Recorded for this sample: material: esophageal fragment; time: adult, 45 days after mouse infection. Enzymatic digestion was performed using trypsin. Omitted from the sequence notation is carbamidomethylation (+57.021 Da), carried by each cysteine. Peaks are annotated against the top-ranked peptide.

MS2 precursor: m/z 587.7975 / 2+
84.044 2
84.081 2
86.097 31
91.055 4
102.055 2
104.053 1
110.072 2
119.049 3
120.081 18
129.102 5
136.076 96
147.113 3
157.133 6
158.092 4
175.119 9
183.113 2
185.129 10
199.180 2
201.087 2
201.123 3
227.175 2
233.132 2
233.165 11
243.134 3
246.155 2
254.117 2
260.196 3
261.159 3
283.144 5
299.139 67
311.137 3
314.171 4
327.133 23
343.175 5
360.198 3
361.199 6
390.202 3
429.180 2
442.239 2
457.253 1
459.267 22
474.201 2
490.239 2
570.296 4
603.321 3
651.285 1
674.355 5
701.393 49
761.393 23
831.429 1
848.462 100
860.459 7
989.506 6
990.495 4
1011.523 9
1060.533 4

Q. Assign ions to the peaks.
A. Imm-E-18 at 84.044, Imm-L/I at 86.097, Imm-E at 102.055, Imm-F at 120.081, Imm-Y at 136.076, y1-17 at 158.092, y1 at 175.119, internal-FI-28 at 233.165, internal-IE at 243.134, y2 at 246.155, internal-FI at 261.159, internal-YF-28 at 283.144, a2 at 299.139, internal-YF at 311.137, b2 at 327.133, y3-17 at 343.175, y3 at 360.198, internal-FIE at 390.202, y4-17 at 442.239, y4 at 459.267, b3 at 474.201, y5-18 at 570.296, y6 at 701.393, y7-17 at 831.429, y7 at 848.462, y8 at 1011.523

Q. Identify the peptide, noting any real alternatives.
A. YYFIEVNAR, near certain
Looks chimeric with: LAEVSAIEWR (2+, m/z 587.32): b2 at 185.129, b3 at 314.171, y2 at 361.199, y3 at 490.239, y4 at 603.321, y6 at 761.393, y7 at 860.459, y8 at 989.506